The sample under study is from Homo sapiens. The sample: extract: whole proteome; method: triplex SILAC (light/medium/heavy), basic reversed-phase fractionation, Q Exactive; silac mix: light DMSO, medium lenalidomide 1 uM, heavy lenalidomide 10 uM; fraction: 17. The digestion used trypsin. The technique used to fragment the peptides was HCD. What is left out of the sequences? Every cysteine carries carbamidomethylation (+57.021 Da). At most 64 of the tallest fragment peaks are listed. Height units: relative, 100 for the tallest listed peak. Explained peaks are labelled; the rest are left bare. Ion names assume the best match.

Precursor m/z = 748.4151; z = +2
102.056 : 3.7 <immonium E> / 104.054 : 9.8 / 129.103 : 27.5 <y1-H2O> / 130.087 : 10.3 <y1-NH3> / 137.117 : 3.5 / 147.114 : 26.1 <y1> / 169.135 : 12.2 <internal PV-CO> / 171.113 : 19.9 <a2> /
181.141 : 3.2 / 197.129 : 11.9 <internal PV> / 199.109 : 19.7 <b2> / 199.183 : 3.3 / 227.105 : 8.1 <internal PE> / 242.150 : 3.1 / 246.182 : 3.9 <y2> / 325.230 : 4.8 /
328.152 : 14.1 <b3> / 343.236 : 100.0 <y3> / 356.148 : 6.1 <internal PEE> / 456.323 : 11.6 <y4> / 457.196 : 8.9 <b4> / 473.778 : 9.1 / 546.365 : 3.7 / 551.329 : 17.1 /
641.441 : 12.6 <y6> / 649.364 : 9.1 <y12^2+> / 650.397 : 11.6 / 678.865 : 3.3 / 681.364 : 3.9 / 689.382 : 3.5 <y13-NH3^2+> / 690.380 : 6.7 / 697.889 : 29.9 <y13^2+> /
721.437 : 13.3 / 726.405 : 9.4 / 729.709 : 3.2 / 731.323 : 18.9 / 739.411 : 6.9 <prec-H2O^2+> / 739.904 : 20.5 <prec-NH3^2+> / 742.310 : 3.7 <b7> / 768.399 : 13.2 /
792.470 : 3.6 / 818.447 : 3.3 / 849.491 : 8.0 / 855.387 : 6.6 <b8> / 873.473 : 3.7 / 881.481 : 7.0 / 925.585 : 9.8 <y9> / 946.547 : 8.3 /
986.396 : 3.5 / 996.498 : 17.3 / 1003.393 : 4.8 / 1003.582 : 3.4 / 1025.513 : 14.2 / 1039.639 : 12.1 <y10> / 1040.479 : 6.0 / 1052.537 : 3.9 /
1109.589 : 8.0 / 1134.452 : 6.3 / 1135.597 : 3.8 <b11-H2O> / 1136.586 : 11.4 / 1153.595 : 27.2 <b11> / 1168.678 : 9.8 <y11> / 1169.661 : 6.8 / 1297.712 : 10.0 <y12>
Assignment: TPEENGNLGKIPVK
P(correct): 99%
PTMs: none
Molecular formula: C65H110N18O22
Protein: Zinc finger MYM-type protein 3 (ZMYM3, Q14202)
Protein positions: 795-808
Protein's organism: Homo sapiens
Measured neutral mass: 1494.816 Da